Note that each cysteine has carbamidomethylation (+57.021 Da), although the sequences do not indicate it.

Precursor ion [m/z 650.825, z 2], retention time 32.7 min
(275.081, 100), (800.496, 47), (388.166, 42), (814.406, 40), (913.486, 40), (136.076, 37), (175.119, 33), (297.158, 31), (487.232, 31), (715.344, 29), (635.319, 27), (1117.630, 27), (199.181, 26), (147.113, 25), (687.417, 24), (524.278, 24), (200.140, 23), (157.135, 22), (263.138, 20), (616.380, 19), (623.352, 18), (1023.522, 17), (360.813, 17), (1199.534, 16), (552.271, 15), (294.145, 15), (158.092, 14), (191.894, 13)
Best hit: NCIVVIDSHPF (99%)
Modifications: only the fixed ones; Chemical formula: C58H89N15O17S; Calculated mass: 1299.6282 Da; Matched intensity: 38%; Bond coverage: 6 of 10; Specificity: one end was not made by the enzyme
Peak identities: 263.138 y2+ +PF | 715.344 y6+ | 913.486 y8+ +VV | 275.081 b2+ +NC | 388.166 b3+ +I | 487.232 b4+ +V | 814.406 b7+ +VID

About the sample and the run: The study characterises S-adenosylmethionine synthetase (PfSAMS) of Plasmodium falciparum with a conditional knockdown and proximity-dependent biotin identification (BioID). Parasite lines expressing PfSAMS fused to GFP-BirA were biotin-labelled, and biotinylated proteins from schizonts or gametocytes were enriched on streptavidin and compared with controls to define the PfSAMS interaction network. Proteolysis: trypsin. How were the ions fragmented? By HCD.